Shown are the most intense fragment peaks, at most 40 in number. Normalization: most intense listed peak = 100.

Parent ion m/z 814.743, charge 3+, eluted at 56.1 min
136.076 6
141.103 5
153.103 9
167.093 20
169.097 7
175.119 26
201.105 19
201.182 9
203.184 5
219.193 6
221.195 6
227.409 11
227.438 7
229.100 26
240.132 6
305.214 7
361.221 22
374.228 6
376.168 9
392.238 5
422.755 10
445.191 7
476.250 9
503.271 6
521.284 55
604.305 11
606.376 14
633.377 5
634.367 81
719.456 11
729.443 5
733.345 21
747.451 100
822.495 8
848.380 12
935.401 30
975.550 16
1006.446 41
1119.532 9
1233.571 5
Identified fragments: 175.119 -> y1+ +R; 361.221 -> y3+ +SV; 476.250 -> y4+ +D; 604.305 -> y5+ +Q; 733.345 -> y6+ +E; 848.380 -> y7+ +D; 935.401 -> y8+ +S; 1006.446 -> y9+ +A; 1119.532 -> y10+ +L; 1233.571 -> y11+ +N; 392.238 -> b1+ +(itraq8)-S; 521.284 -> b2+ +E; 634.367 -> b3+ +I; 747.451 -> b4+ +I; 975.550 -> b6+ +PM; 503.271 -> b2-H2O+; 729.443 -> b4-H2O+; 606.376 -> a3+; 719.456 -> a4+; 201.105 -> internal-PM-CO; 229.100 -> internal-PM; 376.168 -> internal-PMF; 305.214 -> intact tag
Top candidate: (itraq8)-SEIIPMFSNLASDEQDSVR [near certain]
Modifications: an iTRAQ 8-plex tag on the N-terminus; Explained intensity: 80%; Cleavages seen: 15 of 18; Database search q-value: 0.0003; Protein: Protein phosphatase 2 scaffold subunit Aalpha (PPP2R1A, A0A8C2R6Y7); Location: 203-221; Taxon: Capra hircus; Neutral mass: 2441.207 Da

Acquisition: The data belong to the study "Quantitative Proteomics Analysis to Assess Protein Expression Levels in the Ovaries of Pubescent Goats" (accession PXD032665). The biological material was derived from Capra hircus. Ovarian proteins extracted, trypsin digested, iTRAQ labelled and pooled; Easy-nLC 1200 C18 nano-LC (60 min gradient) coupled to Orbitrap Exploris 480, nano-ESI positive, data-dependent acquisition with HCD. Sample details: strain: Anhui white goat; material: ovary; itraq mix: prepubertal and pubertal ovaries. Proteolytic enzyme: trypsin.